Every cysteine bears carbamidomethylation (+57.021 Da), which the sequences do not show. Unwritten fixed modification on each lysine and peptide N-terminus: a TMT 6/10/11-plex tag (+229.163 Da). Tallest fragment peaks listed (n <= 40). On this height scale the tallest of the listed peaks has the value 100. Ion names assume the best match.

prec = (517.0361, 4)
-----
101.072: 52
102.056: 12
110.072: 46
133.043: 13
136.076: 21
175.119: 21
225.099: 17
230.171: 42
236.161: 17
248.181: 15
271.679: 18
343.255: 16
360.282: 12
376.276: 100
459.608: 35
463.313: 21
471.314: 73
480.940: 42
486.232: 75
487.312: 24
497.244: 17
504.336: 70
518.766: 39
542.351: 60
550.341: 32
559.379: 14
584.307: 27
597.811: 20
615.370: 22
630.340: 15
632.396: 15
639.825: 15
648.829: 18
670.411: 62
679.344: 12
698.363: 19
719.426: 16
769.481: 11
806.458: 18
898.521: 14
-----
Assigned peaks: y1 +K (376.276); y2 +Q (504.336); y3 +Q (632.396); y4 +S (719.426); y5 +S (806.458); y8^2 +HSH (584.307); y9^2 +E (648.829); y10^2 +V (698.363); b1 +L (343.255); b2 +Q (471.314); b3 +A (542.351); b4 +Q (670.411); b5 +V (769.481); b6 +E (898.521); b9^2 +HSH (630.340); y2-NH3 (487.312); y3-NH3 (615.370); y9-H2O^2 (639.825); internal-HS (225.099); immonium Q (101.072); immonium E (102.056); immonium H (110.072); tag ion (230.171)
Possible sequences:
1. LQAQVEHSHSSQQK (confidence 99%)
Modified residues: only the fixed ones
Mass error: +1.7 ppm
Backbone bonds with an ion: 11 of 13
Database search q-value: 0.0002
From protein: Golgin A3 (Golga3, D3ZLD5)
Protein's organism: Rattus norvegicus
Order not fixed by the main ion series: H7-H9

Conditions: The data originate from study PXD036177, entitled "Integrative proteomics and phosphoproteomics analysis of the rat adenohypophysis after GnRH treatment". Organism(s): Rattus norvegicus. Experimental condition: material: adenohypophysis; multiplexed conditions: negative control and GnRH (gonadorelin) treated. Proteins were proteolysed with trypsin. The mass spectrometer used was Q Exactive HF, with HCD as the fragmentation method.